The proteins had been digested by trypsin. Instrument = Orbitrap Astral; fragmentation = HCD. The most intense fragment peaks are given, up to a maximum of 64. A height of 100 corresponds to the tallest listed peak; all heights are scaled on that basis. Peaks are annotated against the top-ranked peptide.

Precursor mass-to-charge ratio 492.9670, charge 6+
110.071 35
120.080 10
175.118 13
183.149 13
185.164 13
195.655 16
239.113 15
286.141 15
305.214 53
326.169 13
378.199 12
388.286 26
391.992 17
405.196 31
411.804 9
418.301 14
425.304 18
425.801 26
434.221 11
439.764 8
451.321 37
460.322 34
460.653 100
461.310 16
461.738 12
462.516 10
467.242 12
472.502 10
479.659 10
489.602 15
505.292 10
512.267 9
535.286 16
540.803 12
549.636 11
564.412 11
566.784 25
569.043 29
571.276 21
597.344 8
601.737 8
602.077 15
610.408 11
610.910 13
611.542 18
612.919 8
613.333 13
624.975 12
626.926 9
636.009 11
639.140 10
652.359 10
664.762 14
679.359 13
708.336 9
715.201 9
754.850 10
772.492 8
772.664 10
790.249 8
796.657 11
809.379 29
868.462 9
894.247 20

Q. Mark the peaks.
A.
ion	m/z
y1 +R	175.118
y3 +MQ	434.221
y4 +H	571.276
y4++	286.141
y5 +H	708.336
y6 +T	809.379
y6++	405.196
y7++ +I	461.738
b1 +[TMTpro]-L	418.301
b2++ +K[TMTpro]	425.801
b4+++ +PK[TMTpro]	460.653
b7+++ +PID	569.043
b8+++ +V	602.077
y9-NH3++	566.784
int(PID)	326.169
immonium H	110.071
whole tag	305.214

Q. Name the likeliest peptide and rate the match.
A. [TMTpro]-LK[TMTpro]PK[TMTpro]PIDVQVITHHMQR, probability 0.99

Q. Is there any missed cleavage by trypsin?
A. Zero.